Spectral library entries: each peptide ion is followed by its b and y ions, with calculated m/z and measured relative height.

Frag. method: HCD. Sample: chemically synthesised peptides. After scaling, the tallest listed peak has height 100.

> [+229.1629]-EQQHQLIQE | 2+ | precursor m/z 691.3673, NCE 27
276.1190 19 y2
376.6981 5 b4^2
389.2031 7 y3
440.7274 68 b5^2
487.2714 2 b2
497.2694 100 b6^2
502.2871 3 y4
553.8114 79 b7^2
615.3300 9 b3
617.8407 56 b8^2
630.3457 2 y5
752.3889 24 b4
767.4046 4 y6
880.4474 21 b5
993.5315 27 b6
1106.6156 33 b7

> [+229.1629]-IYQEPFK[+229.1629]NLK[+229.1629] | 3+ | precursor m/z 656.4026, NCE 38
343.2543 65 b1
376.2757 36 y1
480.8340 13 y4^2
489.3598 15 y2
506.3176 24 b2
554.3682 4 y5^2
602.8945 100 y6^2
603.4027 70 y3
634.3762 29 b3
667.4158 17 y7^2
682.9026 11 b7^2
731.4451 17 y8^2
739.9240 15 b8^2
763.4188 43 b4
796.4661 8 b9^2
812.9768 49 y9^2
860.4716 3 b5
960.6606 4 y4
1007.5400 4 b6
1107.7290 3 y5
1204.7819 13 y6
1333.8243 2 y7

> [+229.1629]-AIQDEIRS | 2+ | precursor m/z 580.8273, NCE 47
106.0499 3 y1
262.1510 14 y2
301.2073 73 b1
310.1559 9 y5^2
375.2350 54 y3
414.2914 51 b2
504.2776 31 y4
528.3060 3 b7^2
542.3500 26 b3
619.3046 7 y5
657.3769 100 b4
747.3632 7 y6
786.4195 32 b5
860.4472 4 y7

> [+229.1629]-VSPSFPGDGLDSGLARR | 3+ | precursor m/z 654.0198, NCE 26
175.1190 19 y1
258.1743 1 y4^2
286.6850 4 y5^2
329.2386 17 b1
330.2010 100 y6^2
387.7145 5 y7^2
402.2572 2 y3
416.2707 17 b2
444.2565 2 y8^2
472.7672 91 y9^2
530.2807 3 y10^2
572.3627 5 y5
600.3555 25 b4
607.3178 19 y12^2
659.3947 13 y6
680.8521 3 y13^2
724.3680 2 y14^2
747.4238 39 b5
772.8944 13 y15^2
774.4217 5 y7
816.4105 19 y16^2
887.5057 1 y8
893.4703 12 b16^2
901.4981 12 b7
944.5272 9 y9
1016.5250 35 b8
1059.5542 2 y10
1073.5465 6 b9
1116.5756 2 y11
1186.6306 1 b10
1213.6284 3 y12
1301.6575 21 b11

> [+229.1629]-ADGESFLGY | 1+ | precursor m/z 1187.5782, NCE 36
182.0812 1 y1
239.1026 1 y2
301.2073 22 b1
416.2343 83 b2
473.2557 22 b3
602.2983 82 b4
689.3303 100 b5
836.3987 58 b6
949.4828 18 b7
1006.5043 10 b8

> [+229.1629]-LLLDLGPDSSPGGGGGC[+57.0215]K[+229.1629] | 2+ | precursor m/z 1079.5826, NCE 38
343.2543 61 b1
376.2757 16 y1
456.3383 56 b2
536.3064 8 y2
569.4224 24 b3
593.3278 8 y3
650.3493 9 y4
684.4493 100 b4
707.3708 9 y5
764.3922 10 y6
797.5334 16 b5
821.4137 6 y7
854.5549 14 b6
918.4665 54 y8
1005.4985 9 y9
1066.6345 8 b8
1092.5305 17 y10
1153.6666 2 b9
1207.5575 2 y11
1240.6986 2 b10
1304.6102 7 y12
1361.6317 10 y13
1474.7157 6 y14
1589.7427 2 y15

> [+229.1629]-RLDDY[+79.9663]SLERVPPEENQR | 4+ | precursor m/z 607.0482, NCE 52
175.1190 89 y1
193.6393 53 b1^2
303.1775 14 y2
307.6948 88 b3^2
365.2083 100 b4^2
386.2713 25 b1
386.6828 7 y6^2
417.2205 34 y3
486.5711 25 b9^3
486.7231 29 b5^2
499.3554 8 b2
530.2391 36 b6^2
546.2631 36 y4
586.7811 7 b7^2
614.3823 10 b3
651.3024 12 b8^2
675.3057 20 y5
729.4092 14 b4
772.3584 47 y6
869.4112 39 y7
968.4796 9 y8

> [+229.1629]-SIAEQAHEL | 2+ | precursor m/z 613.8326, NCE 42
132.1019 3 y1
317.2022 27 b1
398.2034 14 y3
430.2863 38 b2
469.2405 2 y4
483.7639 4 b7^2
501.3234 61 b3
548.2852 2 b8^2
630.3660 89 b4
758.4246 100 b5
829.4617 54 b6

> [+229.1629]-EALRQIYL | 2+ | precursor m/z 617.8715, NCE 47
132.1019 4 y1
295.1652 15 y2
350.2212 55 b4^2
359.2128 51 b1
403.2502 1 y6^2
414.2505 14 b5^2
430.2499 100 b2
470.7925 4 b6^2
543.3340 57 b3
552.3242 1 b7^2
692.4090 5 y5
699.4351 21 b4
805.4930 2 y6
827.4937 1 b5
876.5302 9 y7

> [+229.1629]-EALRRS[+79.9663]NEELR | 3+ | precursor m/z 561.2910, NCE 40
175.1190 100 y1
288.2030 92 y2
350.2212 10 b4^2
359.2128 16 b1
417.2456 12 y3
428.2717 31 b5^2
430.2499 20 b2
543.3340 21 b3
546.2882 9 y4
660.3311 19 y5
699.4351 6 b4

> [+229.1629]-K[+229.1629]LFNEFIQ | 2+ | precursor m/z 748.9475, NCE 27
147.0764 9 y1
260.1605 6 y2
407.2289 1 y3
481.3154 2 b4^2
545.8367 16 b5^2
587.4281 2 b1
619.3709 56 b6^2
675.9129 100 b7^2
700.5121 1 b2
847.5806 1 b3
961.6235 1 b4
1090.6661 3 b5
1237.7345 5 b6
1350.8186 5 b7